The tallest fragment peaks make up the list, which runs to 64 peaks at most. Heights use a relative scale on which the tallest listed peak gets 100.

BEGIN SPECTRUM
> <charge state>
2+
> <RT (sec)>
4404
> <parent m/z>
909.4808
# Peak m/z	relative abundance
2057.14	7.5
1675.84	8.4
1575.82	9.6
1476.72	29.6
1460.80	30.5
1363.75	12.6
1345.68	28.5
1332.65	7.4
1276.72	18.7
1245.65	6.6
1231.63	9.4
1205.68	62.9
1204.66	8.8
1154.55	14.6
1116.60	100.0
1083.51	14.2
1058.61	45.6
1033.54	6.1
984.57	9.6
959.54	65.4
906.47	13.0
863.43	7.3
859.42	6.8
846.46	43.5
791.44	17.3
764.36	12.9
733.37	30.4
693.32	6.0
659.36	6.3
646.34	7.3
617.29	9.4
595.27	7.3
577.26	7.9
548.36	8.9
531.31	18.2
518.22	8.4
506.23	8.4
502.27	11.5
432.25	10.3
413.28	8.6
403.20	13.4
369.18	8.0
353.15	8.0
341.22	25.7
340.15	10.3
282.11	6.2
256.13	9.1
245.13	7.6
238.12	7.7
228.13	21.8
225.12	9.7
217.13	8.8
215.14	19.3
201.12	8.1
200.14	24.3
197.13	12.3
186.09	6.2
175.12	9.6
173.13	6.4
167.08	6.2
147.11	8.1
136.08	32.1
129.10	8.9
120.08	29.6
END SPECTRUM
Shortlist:
#1 EIDPSAFVIISDVGEVK, 0.99
Monoisotopic mass: 1816.9458 Da
Precursor mass error: +0.7 ppm
Bond coverage: 13 of 16
Order not shown by the fragments: E1-I2, G14-V16
Peak assignments: y9 = 959.54, y11 = 1205.68, y10 = 1058.61, y8 = 846.46, y14 = 1460.80, y7 = 733.37, imm(F) = 120.08, a2 = 215.14, y12 = 1276.72, y5 = 531.31, int. PSAF = 403.20, y13 = 1363.75, int. PSAFV = 502.27, b3-H2O = 340.15, y4 = 432.25, b2-H2O = 225.12, y15 = 1575.82, int. PSA = 256.13, y1-H2O = 129.10, int. VIIS = 413.28, int. IS = 201.12, y1 = 147.11, int. PSA-H2O = 238.12, b6-H2O = 595.27, y6 = 646.34, b8 = 859.42, int. IS-CO = 173.13

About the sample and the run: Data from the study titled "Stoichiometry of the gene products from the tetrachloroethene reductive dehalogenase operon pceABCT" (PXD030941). Digestion enzyme: trypsin. Spectra were acquired on Orbitrap Exploris 480.